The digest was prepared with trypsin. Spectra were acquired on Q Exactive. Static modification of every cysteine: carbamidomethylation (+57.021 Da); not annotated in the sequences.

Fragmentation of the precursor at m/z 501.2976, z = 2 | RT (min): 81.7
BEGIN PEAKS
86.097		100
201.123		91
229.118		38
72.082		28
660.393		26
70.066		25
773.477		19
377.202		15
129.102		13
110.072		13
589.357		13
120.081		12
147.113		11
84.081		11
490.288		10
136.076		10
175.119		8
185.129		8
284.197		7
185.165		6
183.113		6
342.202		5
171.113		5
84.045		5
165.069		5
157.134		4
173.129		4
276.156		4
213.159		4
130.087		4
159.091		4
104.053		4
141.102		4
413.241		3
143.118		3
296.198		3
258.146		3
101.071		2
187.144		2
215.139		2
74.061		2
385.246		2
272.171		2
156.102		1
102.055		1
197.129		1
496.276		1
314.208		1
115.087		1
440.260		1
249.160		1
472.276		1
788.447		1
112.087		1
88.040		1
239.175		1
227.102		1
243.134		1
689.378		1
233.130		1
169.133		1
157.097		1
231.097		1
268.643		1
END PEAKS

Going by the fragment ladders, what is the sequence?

Precursor record: m/z 501.2976 | charge 2+ | neutral mass 1000.581 Da.

y series, read from the C-terminus, starting from water plus a proton (19.018):
y1 147.113: +128.095 = K
y2 276.156: +129.043 = E
y3 377.202: +101.046 = T
y4 490.288: +113.086 = L/I
y5 589.357: +99.069 = V
y6 660.393: +71.036 = A
y7 773.477: +113.084 = L/I
End of the y ladder to MH+: 228.11 = a gap consistent with D + L/I, or E + V, or M + P

Series: b; read from: N-terminus; start: a proton (1.007):
b2 229.118: +228.111 = a gap consistent with D + L/I, or E + V, or M + P
b3 342.202: +113.084 = L/I
b4 413.241: +71.039 = A

From these steps alone: <gap 228.111>LAVLTEK. L stands for leucine or isoleucine, which have the same mass.

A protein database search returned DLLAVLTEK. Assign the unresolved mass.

228.111 = DL (calculated 228.111)
The peptide's calculated mass is 1000.580 Da.

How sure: high, 99%
Peak annotations: {"Imm-V": 72.082, "Imm-T": 74.061, "Imm-E-H2O": 84.045, "Imm-K-NH3": 84.081, "Imm-L/I": 86.097, "a1": 88.040, "Imm-E": 102.055, "y1-H2O": 129.102, "y1-NH3": 130.087, "int(AV-CO)": 143.118, "y1": 147.113, "int(LA-CO)": 157.134, "int(AV)": 171.113, "int(LA)": 185.129, "int(VL-CO)": 185.165, "int(LT-CO)": 187.144, "int(LT-H2O)": 197.129, "a2": 201.123, "int(VL)": 213.159, "int(LT)": 215.139, "b2": 229.118, "int(TE)": 231.097, "y2-H2O": 258.146, "y2": 276.156, "int(LAV)": 284.197, "a3": 314.208, "b3": 342.202, "y3": 377.202, "a4": 385.246, "b4": 413.241, "y4-H2O": 472.276, "y4": 490.288, "y5": 589.357, "y6": 660.393, "y7": 773.477}